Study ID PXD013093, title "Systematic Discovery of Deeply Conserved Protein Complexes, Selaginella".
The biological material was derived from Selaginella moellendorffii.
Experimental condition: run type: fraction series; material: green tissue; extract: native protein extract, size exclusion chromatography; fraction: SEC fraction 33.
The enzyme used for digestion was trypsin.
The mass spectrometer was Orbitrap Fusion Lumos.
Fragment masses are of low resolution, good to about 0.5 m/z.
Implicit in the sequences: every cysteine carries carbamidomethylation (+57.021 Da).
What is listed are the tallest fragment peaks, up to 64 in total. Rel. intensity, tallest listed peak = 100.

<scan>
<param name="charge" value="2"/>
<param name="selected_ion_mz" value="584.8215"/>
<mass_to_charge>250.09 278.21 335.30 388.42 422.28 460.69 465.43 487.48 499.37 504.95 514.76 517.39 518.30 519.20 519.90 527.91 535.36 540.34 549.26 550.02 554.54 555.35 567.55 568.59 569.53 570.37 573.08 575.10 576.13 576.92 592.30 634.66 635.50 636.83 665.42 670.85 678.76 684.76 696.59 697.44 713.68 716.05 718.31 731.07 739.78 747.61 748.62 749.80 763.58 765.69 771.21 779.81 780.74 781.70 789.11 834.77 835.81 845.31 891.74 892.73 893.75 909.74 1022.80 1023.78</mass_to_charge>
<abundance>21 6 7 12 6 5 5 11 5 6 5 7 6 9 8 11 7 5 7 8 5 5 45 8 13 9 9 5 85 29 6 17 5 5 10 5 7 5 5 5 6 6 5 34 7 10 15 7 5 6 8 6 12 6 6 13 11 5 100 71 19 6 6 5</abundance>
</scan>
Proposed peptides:
- NYGSLFVGAIK (99%)
Modifications: none; Calculated monoisotopic mass: 1167.6288 Da; Precursor mass error: -0.3 ppm; Share of listed intensity explained: 50%; Bonds covered: 9 of 10; Neutral mass: 1167.628 Da; Order taken from the database: G8-A9
Labelled peaks:
ion	m/z
y4	388.42
y5	487.48
y6	634.66
y7	747.61
y8	834.77
y9	891.74
y10++	527.91
b2	278.21
b3	335.30
b4	422.28
b5	535.36
b9	909.74
b10	1022.80
y10-H2O++	519.20
b5-H2O	517.39
b6-NH3	665.42
b7-H2O	763.58
precursor-H2O++	576.13
y6 13C	635.50
y9 13C	892.73
b10 13C	1023.78